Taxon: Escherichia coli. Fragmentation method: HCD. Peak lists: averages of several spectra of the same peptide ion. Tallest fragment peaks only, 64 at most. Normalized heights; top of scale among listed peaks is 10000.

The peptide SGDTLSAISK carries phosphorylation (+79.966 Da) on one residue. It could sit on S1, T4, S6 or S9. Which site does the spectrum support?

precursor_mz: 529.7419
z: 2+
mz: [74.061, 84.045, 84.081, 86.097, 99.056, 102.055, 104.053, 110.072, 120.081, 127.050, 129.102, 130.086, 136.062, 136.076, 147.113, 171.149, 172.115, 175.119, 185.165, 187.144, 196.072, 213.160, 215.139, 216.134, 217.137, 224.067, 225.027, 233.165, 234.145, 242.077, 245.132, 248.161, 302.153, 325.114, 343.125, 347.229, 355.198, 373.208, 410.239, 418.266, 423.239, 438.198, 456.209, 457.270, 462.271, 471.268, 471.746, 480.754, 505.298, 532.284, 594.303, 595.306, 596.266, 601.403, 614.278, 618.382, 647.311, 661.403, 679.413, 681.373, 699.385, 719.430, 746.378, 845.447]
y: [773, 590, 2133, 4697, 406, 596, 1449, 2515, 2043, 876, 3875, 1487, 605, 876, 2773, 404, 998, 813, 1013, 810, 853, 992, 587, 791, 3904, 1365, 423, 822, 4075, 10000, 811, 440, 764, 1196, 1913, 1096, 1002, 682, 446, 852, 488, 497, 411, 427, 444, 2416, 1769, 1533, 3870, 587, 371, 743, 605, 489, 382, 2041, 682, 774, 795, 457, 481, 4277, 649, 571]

b2 at 225.027 and y7 at 719.430 can be explained by S1 but not by T4. Localization to S1 is in line with y5 at 505.298, y6 at 618.382 and y7 at 719.430; localization to S6 is not. Localization to S1 is in line with y2 at 234.145, y5 at 505.298 and y7 at 719.430; localization to S9 is not. S1 is the modified position, so the peptide reads S[+79.9663]GDTLSAISK.

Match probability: 99%
Ions assigned: imm(T) at 74.06 | imm(K-NH3) at 84.08 | imm(L/I) at 86.10 | b2-H3PO4 at 127.05 | y1-H2O at 129.10 | y1-NH3 at 130.09 | y1 at 147.11 | int. TL-CO at 187.14 | int. TL at 215.14 | y2-H2O at 216.13 | b2 at 225.03 | y2 at 234.15 | b3-H3PO4 at 242.08 | b4-H3PO4 at 343.13 | y3 at 347.23 | int. TLSA at 373.21 | y4 at 418.27 | b5-H3PO4 at 456.21 | precursor-H3PO4^2 at 480.75 | y5 at 505.30 | b7-H3PO4 at 614.28 | y6 at 618.38 | y7 at 719.43